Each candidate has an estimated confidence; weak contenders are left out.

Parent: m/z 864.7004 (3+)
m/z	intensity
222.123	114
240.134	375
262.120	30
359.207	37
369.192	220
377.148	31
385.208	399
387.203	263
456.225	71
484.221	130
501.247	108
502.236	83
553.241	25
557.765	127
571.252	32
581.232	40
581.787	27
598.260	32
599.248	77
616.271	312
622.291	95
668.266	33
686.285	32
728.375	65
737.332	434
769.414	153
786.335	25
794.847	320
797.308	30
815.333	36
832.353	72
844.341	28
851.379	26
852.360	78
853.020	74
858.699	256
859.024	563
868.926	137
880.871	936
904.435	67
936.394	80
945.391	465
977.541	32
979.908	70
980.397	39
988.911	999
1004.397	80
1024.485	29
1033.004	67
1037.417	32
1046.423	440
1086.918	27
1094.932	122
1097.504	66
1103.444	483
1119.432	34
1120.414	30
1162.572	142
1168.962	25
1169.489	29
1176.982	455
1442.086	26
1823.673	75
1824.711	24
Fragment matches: 769.414 y5 | 385.208 y5^2 | 557.765 y8^2 +TED | 622.291 y9^2 +E | 737.332 y11^2 +TE | 794.847 y12^2 +D | 852.360 y13^2 +D | 880.871 y14^2 +G | 945.391 y15^2 +E | 988.911 y16^2 +S | 1046.423 y17^2 +D | 1103.444 y18^2 +N | 1176.982 y19^2 +F | 240.134 b2 +[Gln->pyro-Glu]-QK | 387.203 b3 +F | 501.247 b4 +N | 616.271 b5 +D | 832.353 b7 +SE | 1004.397 b9 +GD | 1119.432 b10 +D | 1823.673 b16 | 1097.504 y8-NH3 | 786.335 y12-NH3^2 | 936.394 y15-H2O^2 | 979.908 y16-H2O^2 | 980.397 y16-NH3^2 | 1037.417 y17-H2O^2 | 1094.932 y18-NH3^2 | 222.123 b2-H2O | 369.192 b3-H2O | 484.221 b4-NH3 | 598.260 b5-H2O | 599.248 b5-NH3 | 686.285 b6-NH3 | 359.207 a3 | 858.699 prec-H2O^3 | 859.024 prec-NH3^3 | 262.120 int(FN) | 377.148 int(FND)
Peptide call: [Gln->pyro-Glu]-QKFNDSEGDDTEETEDYRQFR - 99%
Monoisotopic mass: 2591.0684 Da
Matched intensity: 88%
Bond coverage: 12 of 20
Order not fixed by the main ion series: Q1-K2, T11-E12, T14-D16, Y17-R21

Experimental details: Species: Homo sapiens. The peptides come from proteins digested with trypsin. Fragmentation technique: HCD.